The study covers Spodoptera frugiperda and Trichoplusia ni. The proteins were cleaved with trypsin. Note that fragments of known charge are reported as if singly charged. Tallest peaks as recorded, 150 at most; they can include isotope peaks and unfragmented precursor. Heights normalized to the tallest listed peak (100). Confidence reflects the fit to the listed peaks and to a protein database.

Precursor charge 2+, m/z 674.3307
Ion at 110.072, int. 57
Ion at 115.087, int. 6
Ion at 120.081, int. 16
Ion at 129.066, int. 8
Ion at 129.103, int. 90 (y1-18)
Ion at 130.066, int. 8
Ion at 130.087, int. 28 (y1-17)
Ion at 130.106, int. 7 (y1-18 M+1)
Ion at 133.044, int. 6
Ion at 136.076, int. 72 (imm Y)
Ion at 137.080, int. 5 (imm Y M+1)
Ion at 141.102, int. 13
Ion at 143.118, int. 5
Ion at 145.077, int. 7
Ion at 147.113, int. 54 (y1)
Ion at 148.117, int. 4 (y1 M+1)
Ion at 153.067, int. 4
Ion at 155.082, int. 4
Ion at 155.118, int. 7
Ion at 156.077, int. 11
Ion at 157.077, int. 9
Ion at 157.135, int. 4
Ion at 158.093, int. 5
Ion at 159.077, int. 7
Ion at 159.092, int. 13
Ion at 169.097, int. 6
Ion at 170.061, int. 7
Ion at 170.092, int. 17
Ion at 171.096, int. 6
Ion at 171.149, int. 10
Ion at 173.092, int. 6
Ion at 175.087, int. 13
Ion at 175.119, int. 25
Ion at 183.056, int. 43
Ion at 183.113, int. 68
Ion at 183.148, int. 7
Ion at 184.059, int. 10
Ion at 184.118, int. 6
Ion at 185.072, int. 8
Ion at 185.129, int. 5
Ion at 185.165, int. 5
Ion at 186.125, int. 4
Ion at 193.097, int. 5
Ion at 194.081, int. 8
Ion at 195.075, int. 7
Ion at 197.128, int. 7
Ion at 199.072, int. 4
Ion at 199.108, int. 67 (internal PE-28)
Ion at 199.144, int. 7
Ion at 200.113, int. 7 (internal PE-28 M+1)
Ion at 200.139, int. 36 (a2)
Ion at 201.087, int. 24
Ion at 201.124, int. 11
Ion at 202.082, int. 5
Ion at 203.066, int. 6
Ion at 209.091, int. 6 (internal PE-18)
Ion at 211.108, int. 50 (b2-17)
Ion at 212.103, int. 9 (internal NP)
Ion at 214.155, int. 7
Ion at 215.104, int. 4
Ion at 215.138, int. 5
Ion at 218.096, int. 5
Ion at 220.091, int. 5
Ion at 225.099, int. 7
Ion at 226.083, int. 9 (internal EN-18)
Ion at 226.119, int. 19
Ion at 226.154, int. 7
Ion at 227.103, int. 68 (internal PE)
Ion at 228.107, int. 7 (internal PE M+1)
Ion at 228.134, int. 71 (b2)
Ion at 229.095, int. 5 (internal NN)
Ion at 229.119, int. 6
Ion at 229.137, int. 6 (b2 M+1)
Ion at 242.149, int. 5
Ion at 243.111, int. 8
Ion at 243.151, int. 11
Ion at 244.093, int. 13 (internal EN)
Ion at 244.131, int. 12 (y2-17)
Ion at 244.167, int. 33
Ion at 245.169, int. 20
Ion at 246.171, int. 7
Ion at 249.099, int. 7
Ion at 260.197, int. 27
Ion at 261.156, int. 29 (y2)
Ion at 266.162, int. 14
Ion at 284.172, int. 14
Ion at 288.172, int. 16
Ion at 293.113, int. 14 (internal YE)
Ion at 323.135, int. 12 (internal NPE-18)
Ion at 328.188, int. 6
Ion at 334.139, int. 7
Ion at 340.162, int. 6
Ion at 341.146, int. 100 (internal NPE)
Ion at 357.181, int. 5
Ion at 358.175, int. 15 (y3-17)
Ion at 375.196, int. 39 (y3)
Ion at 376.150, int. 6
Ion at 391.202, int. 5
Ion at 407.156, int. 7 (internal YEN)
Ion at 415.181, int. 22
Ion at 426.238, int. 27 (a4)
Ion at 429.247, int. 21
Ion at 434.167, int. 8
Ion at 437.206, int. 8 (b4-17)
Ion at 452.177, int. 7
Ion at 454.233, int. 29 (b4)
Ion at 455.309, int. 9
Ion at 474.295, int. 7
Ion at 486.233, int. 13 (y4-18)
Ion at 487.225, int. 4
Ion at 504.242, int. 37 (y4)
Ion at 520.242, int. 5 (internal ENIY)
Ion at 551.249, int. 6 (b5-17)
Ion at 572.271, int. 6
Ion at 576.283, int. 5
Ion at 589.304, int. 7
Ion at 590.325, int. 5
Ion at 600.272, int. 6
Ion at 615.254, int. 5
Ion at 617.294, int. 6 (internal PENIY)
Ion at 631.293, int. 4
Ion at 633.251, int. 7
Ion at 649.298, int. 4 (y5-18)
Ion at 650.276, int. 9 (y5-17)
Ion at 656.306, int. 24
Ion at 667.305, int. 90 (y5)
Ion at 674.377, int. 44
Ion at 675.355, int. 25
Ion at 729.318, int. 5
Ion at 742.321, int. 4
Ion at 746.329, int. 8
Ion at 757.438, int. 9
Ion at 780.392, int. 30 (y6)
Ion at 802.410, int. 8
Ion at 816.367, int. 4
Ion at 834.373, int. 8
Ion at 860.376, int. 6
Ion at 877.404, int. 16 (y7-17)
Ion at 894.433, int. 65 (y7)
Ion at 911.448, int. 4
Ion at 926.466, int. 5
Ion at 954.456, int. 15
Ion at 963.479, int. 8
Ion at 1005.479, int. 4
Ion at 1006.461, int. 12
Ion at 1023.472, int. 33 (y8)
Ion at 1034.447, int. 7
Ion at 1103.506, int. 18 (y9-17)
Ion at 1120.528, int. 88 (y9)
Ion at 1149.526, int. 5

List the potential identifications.
LNPENIYENNK (99%)

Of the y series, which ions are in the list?
y1, y2, y3, y4, y5, y6, y7, y8 and y9.

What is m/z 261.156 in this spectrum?
The peak at m/z 261.156 belongs to y2, i.e. the last 2 residues (NK), charge 1+.